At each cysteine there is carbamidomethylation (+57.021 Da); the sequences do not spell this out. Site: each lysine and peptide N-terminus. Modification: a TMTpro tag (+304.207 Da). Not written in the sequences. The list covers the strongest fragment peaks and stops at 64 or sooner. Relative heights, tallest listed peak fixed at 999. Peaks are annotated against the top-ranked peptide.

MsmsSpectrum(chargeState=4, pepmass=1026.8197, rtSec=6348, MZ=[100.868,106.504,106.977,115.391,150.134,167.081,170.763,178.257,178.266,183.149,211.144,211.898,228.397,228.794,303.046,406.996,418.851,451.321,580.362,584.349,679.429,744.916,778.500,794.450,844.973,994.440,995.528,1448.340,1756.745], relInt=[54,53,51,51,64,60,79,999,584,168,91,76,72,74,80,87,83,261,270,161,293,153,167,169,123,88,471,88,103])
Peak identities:
ion	m/z
y1	451.321
y2	580.362
y3	679.429
y4	778.500
b5^2	584.349
b8^2	744.916
b9^2	794.450
b10^2	844.973
b12^2	995.528
int(PI-CO)	183.149
int(PI)	211.144
Peptide matches:
- EVSKDSAYVTWDPPIIDGGSPIINYVVEK [highly likely]
Molecular formula: C170[13C]21H298N36[15N]6O56
Explained intensity: 46%
Species: Mus musculus

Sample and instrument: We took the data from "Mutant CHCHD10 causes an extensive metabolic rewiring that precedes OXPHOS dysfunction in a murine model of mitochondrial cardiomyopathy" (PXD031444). The specimen is from Mus musculus. Conditions of this sample: material: heart. The proteins had been digested by trypsin. Which instrument and fragmentation? Orbitrap Fusion Lumos and HCD.